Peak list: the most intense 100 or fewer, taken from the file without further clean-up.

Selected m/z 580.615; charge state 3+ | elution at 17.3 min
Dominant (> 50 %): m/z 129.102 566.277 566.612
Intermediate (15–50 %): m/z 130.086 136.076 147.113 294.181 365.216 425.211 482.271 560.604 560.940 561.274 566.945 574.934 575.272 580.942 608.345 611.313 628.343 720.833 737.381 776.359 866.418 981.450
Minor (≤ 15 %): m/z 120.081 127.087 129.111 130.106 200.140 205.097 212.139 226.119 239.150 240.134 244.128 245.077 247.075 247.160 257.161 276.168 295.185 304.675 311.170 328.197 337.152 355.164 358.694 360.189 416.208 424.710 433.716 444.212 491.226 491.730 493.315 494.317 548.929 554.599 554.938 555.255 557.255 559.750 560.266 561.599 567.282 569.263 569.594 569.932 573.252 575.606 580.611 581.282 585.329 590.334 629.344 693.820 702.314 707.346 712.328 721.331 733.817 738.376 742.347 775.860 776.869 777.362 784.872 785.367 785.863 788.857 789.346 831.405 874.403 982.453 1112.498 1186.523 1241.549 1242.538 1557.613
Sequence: KQAK[+43.0058]EMDEEDKAFK
Estimated probability: 0.85
Also possible: [+43.0058]-KQAKEMDEEDKAFK (0.10)
Too few site-determining ions to place the modification firmly.
Modified residues: carbamylation on K4
Chemical formula: C73H118N20O27S
Intensity explained: 52%
Bonds covered: 12 of 13
Protein match: Translation machinery-associated protein 7 (TMA7, Q9Y2S6)
Species: Homo sapiens
Stretches of unproven order: K1-Q2
Explained peaks, taking the likeliest candidate:
* 147.11 = y1
* 294.18 = y2
* 365.22 = y3
* 493.32 = y4
* 247.16 = y4++
* 608.35 = y5
* 304.68 = y5++
* 737.38 = y6
* 866.42 = y7
* 433.72 = y7++
* 981.45 = y8
* 491.23 = y8++
* 1112.50 = y9
* 1241.55 = y10
* 742.35 = y12++
* 257.16 = b2
* 328.20 = b3
* 628.34 = b5
* 874.40 = b7
* 129.10 = y1-H2O
* 130.09 = y1-NH3
* 276.17 = y2-H2O
* 590.33 = y5-H2O
* 360.19 = y6-H2O++
* 424.71 = y7-H2O++
* 425.21 = y7-NH3++
* 733.82 = y12-NH3++
* 239.15 = b2-H2O
* 240.13 = b2-NH3
* 311.17 = b3-NH3
* 482.27 = b4-NH3
* 611.31 = b5-NH3
* 788.86 = b13-NH3++
* 574.93 = prec-NH3+++
* 580.61 = prec+++
* 200.14 = int(KA)
* 244.13 = int(DK)
* 245.08 = int(DE)
* 247.08 = int(MD)
* 444.21 = int(EDKA)
* 120.08 = F immonium
* 130.11 = y1-H2O M+1
* 295.19 = y2 M+1
* 491.73 = y8++ M+1
* 494.32 = y4 M+1
* 575.27 = prec-NH3+++ M+1
* 575.61 = prec-NH3+++ M+2
* 580.94 = prec+++ M+1
* 629.34 = b5 M+1
* 982.45 = y8 M+1

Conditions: Species: Homo sapiens. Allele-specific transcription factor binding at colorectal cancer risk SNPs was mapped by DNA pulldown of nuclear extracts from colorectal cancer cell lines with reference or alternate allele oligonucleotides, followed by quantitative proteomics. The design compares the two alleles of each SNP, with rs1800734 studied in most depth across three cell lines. The digestion used trypsin. The peptide ions were fragmented by HCD.